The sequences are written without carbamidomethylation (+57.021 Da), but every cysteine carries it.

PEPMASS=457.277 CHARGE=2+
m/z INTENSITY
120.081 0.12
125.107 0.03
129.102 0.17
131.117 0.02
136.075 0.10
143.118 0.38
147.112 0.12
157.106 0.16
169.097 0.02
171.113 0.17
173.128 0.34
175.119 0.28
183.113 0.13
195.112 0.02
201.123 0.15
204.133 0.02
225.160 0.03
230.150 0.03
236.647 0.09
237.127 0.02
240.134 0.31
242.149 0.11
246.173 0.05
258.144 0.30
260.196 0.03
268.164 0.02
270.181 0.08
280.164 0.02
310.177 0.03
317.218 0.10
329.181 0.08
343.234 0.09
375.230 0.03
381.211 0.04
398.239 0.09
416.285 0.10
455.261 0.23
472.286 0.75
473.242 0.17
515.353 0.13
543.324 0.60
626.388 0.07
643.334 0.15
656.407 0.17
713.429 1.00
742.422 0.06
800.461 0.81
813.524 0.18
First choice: LSGLAPSIR (confident)
Mods: none | Share of listed intensity explained: 72% | Bond coverage: 6 of 8 | Protein's organism: Homo sapiens | Specificity: one end was not made by the enzyme | Residues the ladder does not order: P6-I8
Annotation:
* 175.12 = y1
* 472.29 = y4
* 236.65 = y4 2+
* 543.32 = y5
* 656.41 = y6
* 713.43 = y7
* 800.46 = y8
* 201.12 = b2
* 258.14 = b3
* 455.26 = y4-NH3
* 183.11 = b2-H2O
* 240.13 = b3-H2O
* 173.13 = a2
* 230.15 = a3
* 143.12 = int. GL-CO
* 169.10 = int. AP
* 171.11 = int. GL
* 242.15 = int. GLA
* 329.18 = int. SGLA

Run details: The sample was prepared from Homo sapiens. Enzyme: trypsin. The experiment used Q Exactive as its mass spectrometer.